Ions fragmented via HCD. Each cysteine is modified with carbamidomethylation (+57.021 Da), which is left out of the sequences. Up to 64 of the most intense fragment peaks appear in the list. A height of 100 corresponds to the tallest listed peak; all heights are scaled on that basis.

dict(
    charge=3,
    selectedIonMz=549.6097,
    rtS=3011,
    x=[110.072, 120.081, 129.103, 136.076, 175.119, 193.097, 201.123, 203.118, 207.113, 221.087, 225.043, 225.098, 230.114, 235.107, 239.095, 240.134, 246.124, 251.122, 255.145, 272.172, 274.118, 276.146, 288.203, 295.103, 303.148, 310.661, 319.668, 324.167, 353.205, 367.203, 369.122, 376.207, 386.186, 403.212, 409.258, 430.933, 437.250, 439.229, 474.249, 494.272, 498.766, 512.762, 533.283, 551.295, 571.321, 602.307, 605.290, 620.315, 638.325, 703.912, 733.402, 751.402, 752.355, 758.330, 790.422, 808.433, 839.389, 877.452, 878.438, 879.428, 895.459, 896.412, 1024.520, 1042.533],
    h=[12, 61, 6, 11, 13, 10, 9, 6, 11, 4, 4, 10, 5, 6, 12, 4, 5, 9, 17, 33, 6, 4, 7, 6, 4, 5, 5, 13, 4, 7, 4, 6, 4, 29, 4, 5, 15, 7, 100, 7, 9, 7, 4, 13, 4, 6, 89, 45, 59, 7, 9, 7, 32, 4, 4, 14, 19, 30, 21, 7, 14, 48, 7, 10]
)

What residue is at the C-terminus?
R, that is, arginine.

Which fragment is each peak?
y1 +R (175.12) | y2 +P (272.17) | y3 +M (403.21) | y4 +A (474.25) | y5 +M (605.29) | y5²⁺ (303.15) | y6 +F (752.36) | y7 +S (839.39) | y8 +G (896.41) | b2 +HS (225.10) | b3 +V (324.17) | b4 +I (437.25) | b5 +G (494.27) | b6 +G (551.30) | b7 +S (638.33) | b7²⁺ (319.67) | b8 +L (751.40) | b8²⁺ (376.21) | b9 +G (808.43) | b10 +S (895.46) | b11 +F (1042.53) | y2-NH3 (255.15) | y3-NH3 (386.19) | b6-H2O (533.28) | b7-H2O (620.32) | b7-H2O²⁺ (310.66) | b8-H2O (733.40) | b8-H2O²⁺ (367.20) | b9-H2O (790.42) | b10-H2O (877.45) | b10-H2O²⁺ (439.23) | b11-H2O (1024.52) | b11-H2O²⁺ (512.76) | a4 (409.26) | SL internal (201.12) | SF-CO internal (207.11) | SF internal (235.11) | imm. H (110.07) | imm. F (120.08)

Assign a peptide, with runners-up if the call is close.
* HSVIGGSLGSFMAMPR (99%)

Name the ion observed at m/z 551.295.
The m/z 551.295 peak is b6, meaning the first 6 residues (HSVIGG), charge 1+.

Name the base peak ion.
m/z 474.249 is due to y4, that is, the last 4 residues (AMPR), charge 1+.

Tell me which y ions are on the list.
y1, y2, y3, y4, y5, y6, y7 and y8.